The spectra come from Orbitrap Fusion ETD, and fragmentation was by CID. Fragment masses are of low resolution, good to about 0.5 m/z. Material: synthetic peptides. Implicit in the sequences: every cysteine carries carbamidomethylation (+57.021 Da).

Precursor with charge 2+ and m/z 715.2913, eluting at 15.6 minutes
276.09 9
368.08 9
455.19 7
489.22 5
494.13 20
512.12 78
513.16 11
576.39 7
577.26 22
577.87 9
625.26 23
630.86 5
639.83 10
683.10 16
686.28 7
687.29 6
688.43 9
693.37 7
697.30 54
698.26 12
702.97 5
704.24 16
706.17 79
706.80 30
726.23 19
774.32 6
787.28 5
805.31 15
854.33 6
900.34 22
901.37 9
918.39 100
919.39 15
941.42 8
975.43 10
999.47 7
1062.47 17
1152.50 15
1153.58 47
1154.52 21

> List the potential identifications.
1. AQSDSSQTLGSSM[Oxidation]D (0.99)

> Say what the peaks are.
368.08 [y(3)+], 455.19 [y(4)+], 489.22 [b(5)+], 494.13 [y(5)-H2O+], 512.12 [y(5)+], 513.16 [y(5)+ iso1], 576.39 [b(6)+], 625.26 [y(6)+], 686.28 [b(7)-H2O+], 704.24 [b(7)+], 706.17 [p-H2O++], 726.23 [y(7)+], 787.28 [b(8)-H2O+], 805.31 [b(8)+], 854.33 [y(8)+], 900.34 [b(9)-H2O+], 918.39 [b(9)+], 919.39 [b(9)+ iso1], 941.42 [y(9)+], 975.43 [b(10)+], 1062.47 [b(11)+]

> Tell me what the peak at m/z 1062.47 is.
At m/z 1062.47 the ion is b(11)+, which denotes the first 11 residues (AQSDSSQTLGS), charge 1+.

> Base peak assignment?
It is b(9)+ at m/z 918.39: the first 9 residues (AQSDSSQTL), charge 1+.

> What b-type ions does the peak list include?
b5, b6, b7, b8, b9, b10 and b11.